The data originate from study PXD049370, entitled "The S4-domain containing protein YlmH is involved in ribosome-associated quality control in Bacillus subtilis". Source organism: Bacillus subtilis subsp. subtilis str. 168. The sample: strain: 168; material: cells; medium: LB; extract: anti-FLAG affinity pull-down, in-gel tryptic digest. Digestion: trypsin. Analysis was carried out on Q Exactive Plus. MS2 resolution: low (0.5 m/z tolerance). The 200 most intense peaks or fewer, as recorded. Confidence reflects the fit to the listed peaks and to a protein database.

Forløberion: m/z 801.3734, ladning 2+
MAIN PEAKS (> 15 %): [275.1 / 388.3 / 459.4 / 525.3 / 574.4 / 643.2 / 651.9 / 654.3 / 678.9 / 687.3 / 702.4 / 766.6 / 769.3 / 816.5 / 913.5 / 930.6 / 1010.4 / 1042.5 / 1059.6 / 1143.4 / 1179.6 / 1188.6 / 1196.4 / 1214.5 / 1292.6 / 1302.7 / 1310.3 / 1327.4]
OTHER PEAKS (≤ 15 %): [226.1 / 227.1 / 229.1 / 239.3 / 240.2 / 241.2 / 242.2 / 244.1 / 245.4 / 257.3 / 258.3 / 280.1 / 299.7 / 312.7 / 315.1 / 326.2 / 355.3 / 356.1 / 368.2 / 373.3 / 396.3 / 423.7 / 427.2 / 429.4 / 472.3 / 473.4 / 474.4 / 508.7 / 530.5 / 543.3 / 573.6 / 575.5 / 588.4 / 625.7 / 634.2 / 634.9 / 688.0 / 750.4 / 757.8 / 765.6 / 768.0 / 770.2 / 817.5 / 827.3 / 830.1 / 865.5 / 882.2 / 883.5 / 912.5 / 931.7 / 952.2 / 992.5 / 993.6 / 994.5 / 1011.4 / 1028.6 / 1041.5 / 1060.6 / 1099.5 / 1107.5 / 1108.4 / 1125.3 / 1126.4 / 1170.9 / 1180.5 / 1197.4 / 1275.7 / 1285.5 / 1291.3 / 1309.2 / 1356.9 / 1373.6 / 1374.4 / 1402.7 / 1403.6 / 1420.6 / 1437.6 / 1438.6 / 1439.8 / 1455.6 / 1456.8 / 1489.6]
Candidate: EVANEENNQDALQK (confidence 0.99)
Chemical formula: C64H104N20O28; Theoretical neutral mass: 1600.7329 Da; Precursor error: -0.4 ppm; Share of listed intensity explained: 50%; Bonds covered: 10 of 13; Observed mass: 1600.732 Da
Fragment annotation: 388.3 -> y(3) | 396.3 -> b(4)-H2O | 459.4 -> y(4) | 525.3 -> b(5)-H2O | 530.5 -> y(9)^2 | 543.3 -> b(5) | 574.4 -> y(5) | 575.5 -> y(5) iso1 | 651.9 -> y(11)^2 | 654.3 -> b(6)-H2O | 687.3 -> y(12)^2 | 702.4 -> y(6) | 816.5 -> y(7) | 817.5 -> y(7) iso1 | 883.5 -> b(8)-NH3 | 912.5 -> y(8)-H2O | 913.5 -> y(8)-NH3 | 930.6 -> y(8) | 931.7 -> y(8) iso1 | 1028.6 -> b(9) | 1059.6 -> y(9) | 1060.6 -> y(9) iso1 | 1143.4 -> b(10) | 1188.6 -> y(10) | 1214.5 -> b(11) | 1302.7 -> y(11) | 1373.6 -> y(12) | 1374.4 -> y(12) iso1